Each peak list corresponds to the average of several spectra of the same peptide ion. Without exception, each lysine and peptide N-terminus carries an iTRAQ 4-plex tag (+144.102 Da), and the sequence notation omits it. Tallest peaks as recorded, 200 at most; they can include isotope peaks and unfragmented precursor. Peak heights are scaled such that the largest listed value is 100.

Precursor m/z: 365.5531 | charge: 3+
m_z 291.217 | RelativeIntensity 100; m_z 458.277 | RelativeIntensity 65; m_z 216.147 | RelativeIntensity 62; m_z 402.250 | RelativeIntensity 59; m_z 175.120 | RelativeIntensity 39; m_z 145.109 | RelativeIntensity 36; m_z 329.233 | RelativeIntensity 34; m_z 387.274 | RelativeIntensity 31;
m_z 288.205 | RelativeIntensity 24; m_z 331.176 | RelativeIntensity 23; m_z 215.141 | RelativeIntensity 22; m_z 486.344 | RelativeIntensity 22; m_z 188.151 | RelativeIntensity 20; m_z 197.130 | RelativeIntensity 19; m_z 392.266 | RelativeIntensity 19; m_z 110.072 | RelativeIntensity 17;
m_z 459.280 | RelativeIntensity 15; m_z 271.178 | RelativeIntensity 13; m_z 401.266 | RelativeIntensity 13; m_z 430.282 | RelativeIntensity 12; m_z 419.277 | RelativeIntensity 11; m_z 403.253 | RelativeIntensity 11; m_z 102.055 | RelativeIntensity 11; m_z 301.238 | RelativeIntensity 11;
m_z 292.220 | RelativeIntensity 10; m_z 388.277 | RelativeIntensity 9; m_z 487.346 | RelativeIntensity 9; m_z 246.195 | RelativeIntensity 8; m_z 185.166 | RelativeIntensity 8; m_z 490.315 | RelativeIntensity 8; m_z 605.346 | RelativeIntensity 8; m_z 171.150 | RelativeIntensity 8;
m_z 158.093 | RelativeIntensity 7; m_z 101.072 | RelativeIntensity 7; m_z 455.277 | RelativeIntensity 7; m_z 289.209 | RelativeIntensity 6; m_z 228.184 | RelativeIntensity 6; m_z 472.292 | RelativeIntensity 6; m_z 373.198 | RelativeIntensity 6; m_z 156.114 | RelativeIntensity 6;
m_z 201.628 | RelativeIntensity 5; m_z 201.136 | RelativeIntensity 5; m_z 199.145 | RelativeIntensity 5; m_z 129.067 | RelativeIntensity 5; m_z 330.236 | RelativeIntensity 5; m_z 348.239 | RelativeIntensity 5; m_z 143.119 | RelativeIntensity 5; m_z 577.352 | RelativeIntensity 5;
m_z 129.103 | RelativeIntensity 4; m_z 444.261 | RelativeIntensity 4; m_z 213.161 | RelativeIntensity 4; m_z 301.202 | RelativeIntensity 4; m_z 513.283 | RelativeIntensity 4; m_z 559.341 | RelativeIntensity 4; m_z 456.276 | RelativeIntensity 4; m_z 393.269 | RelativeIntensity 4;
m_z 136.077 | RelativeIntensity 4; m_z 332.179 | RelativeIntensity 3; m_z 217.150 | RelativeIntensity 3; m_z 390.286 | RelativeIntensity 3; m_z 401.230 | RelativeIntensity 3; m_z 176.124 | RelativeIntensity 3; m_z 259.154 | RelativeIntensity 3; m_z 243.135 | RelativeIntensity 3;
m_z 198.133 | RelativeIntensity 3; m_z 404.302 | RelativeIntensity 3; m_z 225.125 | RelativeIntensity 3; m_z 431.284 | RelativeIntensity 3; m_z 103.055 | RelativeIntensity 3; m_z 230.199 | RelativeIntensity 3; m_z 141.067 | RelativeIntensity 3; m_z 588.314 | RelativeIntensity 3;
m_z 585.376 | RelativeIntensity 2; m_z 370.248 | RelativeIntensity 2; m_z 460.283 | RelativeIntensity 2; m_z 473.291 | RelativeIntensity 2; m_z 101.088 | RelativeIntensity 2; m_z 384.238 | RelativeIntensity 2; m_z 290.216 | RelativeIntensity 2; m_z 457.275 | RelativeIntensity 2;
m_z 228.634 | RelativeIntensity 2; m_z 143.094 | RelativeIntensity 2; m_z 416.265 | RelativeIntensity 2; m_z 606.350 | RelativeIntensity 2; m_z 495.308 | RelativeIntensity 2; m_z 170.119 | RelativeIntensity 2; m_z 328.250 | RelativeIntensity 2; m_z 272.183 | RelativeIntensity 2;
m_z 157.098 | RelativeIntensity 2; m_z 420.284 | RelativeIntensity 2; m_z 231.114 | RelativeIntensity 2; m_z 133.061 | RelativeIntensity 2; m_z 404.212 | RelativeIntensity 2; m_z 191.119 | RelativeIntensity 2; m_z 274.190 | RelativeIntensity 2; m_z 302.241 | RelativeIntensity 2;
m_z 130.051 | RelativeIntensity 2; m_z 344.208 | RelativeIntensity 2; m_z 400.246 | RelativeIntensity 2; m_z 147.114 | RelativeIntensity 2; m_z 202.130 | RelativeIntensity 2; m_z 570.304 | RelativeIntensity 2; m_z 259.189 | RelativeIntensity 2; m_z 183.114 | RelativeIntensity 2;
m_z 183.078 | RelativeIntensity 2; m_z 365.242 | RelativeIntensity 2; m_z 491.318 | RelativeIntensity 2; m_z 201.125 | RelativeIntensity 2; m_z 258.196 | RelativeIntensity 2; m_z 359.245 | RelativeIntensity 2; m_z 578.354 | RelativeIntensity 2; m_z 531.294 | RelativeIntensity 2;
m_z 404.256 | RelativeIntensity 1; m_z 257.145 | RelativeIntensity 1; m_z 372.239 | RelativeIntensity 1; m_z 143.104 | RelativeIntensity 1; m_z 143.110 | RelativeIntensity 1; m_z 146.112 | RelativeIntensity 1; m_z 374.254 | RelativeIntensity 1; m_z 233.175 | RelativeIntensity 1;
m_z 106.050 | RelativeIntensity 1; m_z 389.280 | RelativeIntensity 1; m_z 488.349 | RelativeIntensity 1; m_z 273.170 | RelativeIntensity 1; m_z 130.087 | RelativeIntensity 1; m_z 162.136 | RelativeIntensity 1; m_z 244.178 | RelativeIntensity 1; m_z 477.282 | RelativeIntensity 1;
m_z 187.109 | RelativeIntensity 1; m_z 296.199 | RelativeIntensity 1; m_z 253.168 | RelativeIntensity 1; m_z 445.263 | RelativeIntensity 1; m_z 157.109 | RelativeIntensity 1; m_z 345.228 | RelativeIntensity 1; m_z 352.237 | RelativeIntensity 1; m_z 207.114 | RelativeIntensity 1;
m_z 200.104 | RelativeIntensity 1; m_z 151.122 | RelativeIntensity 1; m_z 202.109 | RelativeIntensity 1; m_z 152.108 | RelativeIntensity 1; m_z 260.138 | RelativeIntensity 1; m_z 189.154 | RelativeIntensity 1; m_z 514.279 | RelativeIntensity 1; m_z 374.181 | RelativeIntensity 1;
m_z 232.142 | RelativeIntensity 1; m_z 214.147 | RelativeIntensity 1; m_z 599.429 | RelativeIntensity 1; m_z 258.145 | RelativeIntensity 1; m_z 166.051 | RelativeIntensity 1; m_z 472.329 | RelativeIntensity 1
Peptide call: AIEFAQK
Assignment confidence: 99%
Could also be: -
Mods: only the fixed ones; Intensity explained: 53%; Bonds covered: 6 of 6; Residues whose order the peaks leave open: none
Ions assigned: {"101.072": "immonium Q", "102.055": "immonium E", "145.109": "cleaved tag", "146.112": "cleaved tag 13C", "188.151": "a1", "189.154": "a1 13C", "200.104": "int AQ", "201.628": "y2-NH3(2+)", "202.130": "y2-NH3(2+) 13C", "215.141": "int IE-CO", "216.147": "b1", "217.150": "b1 13C", "225.125": "int IE-H2O", "243.135": "int IE", "274.190": "y1-NH3", "291.217": "y1", "292.220": "y1 13C", "301.238": "a2", "302.241": "a2 13C", "329.233": "b2", "330.236": "b2 13C", "401.266": "y2-H2O", "402.250": "y2-NH3", "403.253": "y2-NH3 13C", "404.256": "y2-NH3 13C2", "419.277": "y2", "420.284": "y2 13C", "430.282": "a3", "431.284": "a3 13C", "458.277": "b3", "459.280": "b3 13C", "460.283": "b3 13C2", "490.315": "y3", "491.318": "y3 13C", "577.352": "a4", "578.354": "a4 13C", "605.346": "b4", "606.350": "b4 13C"}

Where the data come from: Taxon: Plasmodium falciparum. These are HCD spectra.